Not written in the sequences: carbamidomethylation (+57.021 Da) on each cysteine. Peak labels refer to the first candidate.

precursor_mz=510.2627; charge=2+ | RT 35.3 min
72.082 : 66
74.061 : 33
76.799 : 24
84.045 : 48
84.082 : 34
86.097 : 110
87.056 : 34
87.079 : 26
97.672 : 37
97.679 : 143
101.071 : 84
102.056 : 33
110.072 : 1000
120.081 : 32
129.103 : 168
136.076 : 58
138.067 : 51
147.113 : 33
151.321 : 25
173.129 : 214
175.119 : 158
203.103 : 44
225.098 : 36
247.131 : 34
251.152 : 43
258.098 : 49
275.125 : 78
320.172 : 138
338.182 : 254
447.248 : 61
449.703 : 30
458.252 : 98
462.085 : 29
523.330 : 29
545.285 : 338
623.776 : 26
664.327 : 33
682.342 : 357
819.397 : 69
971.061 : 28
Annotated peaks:
175.119  y1
458.252  y3
545.285  y4
682.342  y5
819.397  y6
338.182  b3
664.327  y5-H2O
320.172  b3-H2O
173.129  a2
225.098  internal-HS
247.131  internal-HH-CO
251.152  internal-LH
275.125  internal-HH
86.097  Imm-L/I
110.072  Imm-H
Potential peptides:
- SLHHSPWR, probability 0.99
Modified residues: none; Bonds covered: 5 of 7; Protein: Uncharacterized protein (LtaPh_2409100, A0A640KI98); Species: Leishmania tarentolae; Neutral mass: 1018.511 Da; Order not shown by the fragments: S1-L2, P6-W7

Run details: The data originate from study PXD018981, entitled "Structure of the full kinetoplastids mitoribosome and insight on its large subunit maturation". The study's record names Leishmania tarentolae and Trypanosoma cruzi cruzi. The sample was digested using trypsin. These are HCD spectra acquired on Q Exactive.